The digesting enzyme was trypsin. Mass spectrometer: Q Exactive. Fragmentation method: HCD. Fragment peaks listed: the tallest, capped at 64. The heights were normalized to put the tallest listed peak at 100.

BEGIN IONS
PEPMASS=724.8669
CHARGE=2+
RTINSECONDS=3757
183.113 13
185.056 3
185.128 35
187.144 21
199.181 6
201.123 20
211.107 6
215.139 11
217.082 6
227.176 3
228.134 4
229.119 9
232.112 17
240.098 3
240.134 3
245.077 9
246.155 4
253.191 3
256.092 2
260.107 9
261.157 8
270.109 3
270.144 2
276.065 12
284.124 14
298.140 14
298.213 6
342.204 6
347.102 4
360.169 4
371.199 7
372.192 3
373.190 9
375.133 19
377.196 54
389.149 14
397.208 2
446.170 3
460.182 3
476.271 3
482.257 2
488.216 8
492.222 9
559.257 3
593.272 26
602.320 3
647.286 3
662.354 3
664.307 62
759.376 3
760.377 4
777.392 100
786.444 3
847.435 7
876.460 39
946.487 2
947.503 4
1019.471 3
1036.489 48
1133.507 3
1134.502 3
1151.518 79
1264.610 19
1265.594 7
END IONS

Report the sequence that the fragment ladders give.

At charge 2+, a precursor m/z of 724.8669 gives a neutral mass of 1447.719 Da.

y ladder as read from the C-terminus, with water plus a proton (19.018) as the base:
y2 246.155: +227.137 = possibly A + R, or L/I + N, or Q + V (order not shown)
y3 377.196: +131.041 = M
y4 492.222: +115.026 = D
y5 593.272: +101.050 = T
y6 664.307: +71.035 = A
y7 777.392: +113.085 = L/I
y8 876.460: +99.068 = V
y9 1036.489: +160.029 = C(+57.02)
y10 1151.518: +115.029 = D
y11 1264.610: +113.092 = L/I
Final y -> MH+: 184.12 = possibly A + L/I (order not shown)

b ladder, read from the N-terminal end, beginning with a proton (1.007):
b2 185.128: +184.121 = possibly A + L/I (order not shown)
b3 298.213: +113.085 = L/I

Reading, N- to C-terminus: {184.121}LDC(cam)VLATDM{227.137} (unresolved stretches are given as masses). Any L could be I.

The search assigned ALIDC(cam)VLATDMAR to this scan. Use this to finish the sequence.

- AL: calculated 184.121, observed 184.121
- AR: calculated 227.138, observed 227.137
Its calculated mass is 1447.716 Da, and the precursor gives 1447.719.

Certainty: 99%
Assignments: 246.155 y2 | 377.196 y3 | 492.222 y4 | 593.272 y5 | 664.307 y6 | 777.392 y7 | 876.460 y8 | 1036.489 y9 | 1151.518 y10 | 1264.610 y11 | 185.128 b2 | 298.213 b3 | 360.169 y3-NH3 | 647.286 y6-NH3 | 759.376 y7-H2O | 1019.471 y9-NH3 | 1133.507 y10-H2O | 1134.502 y10-NH3 | 199.181 int. LI-CO | 201.123 int. ID-CO | 217.082 int. TD | 227.176 int. LI | 229.119 int. ID | 232.112 int. C(cam)V-CO | 260.107 int. C(cam)V | 276.065 int. DC(cam) | 342.204 int. LID | 373.190 int. C(cam)VL | 375.133 int. DC(cam)V | 389.149 int. IDC(cam) | 488.216 int. IDC(cam)V